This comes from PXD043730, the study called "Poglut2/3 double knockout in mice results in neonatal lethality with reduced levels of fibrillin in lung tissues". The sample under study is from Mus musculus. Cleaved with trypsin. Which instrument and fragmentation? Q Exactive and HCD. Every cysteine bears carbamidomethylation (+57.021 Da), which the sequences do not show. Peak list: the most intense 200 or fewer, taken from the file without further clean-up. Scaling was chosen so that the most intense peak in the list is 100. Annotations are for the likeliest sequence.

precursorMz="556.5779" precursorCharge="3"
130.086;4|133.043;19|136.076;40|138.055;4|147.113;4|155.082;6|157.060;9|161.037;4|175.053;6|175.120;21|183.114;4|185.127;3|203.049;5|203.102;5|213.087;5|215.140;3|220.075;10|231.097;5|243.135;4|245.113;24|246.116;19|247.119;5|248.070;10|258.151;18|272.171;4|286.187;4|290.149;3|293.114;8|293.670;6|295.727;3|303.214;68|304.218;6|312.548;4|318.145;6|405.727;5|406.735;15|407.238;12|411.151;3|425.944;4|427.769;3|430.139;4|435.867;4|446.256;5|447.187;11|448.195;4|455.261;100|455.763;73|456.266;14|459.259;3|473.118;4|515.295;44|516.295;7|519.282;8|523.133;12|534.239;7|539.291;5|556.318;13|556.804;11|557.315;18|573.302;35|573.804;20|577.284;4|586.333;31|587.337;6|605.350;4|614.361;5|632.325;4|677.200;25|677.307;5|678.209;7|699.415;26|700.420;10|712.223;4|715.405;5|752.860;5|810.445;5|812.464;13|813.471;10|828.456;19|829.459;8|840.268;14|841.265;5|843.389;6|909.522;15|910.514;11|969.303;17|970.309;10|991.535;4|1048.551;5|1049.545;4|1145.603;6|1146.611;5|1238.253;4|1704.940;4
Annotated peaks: 175.120 y1; 303.214 y2; 515.295 y4; 258.151 y4²⁺; 586.333 y5; 293.670 y5²⁺; 699.415 y6; 828.456 y7; 991.535 y8; 1048.551 y9; 1145.603 y10; 573.302 y10²⁺; 248.070 b2; 523.133 b4; 677.200 b6; 840.268 b7; 969.303 b8; 286.187 y2-NH3; 810.445 y7-H2O; 405.727 y7-H2O²⁺; 133.043 a1; 220.075 a2; 155.082 internal-PG; 185.127 internal-LA; 213.087 internal-DP; 215.140 internal-EL-CO; 243.135 internal-EL; 293.114 internal-YE; 318.145 internal-PGY; 430.139 internal-CDPG; 447.187 internal-PGYE; 136.076 imm Y; 304.218 y2 iso1; 516.295 y4 iso1; 573.804 y10²⁺ iso1; 587.337 y5 iso1; 678.209 b6 iso1; 700.420 y6 iso1; 829.459 y7 iso1; 841.265 b7 iso1; 970.309 b8 iso1; 1146.611 y10 iso1
Best candidate: CSCDPGYELAPDKR [0.99]
Formula: C68H106N20O25S2; Cleavages seen: 10 of 13; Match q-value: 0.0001; Source protein: Bone morphogenetic protein 1 (Bmp1, P98063); Position in protein: 577-590; Taxon: Mus musculus; Stretches of unproven order: C1-S2, C3-D4, P11-D12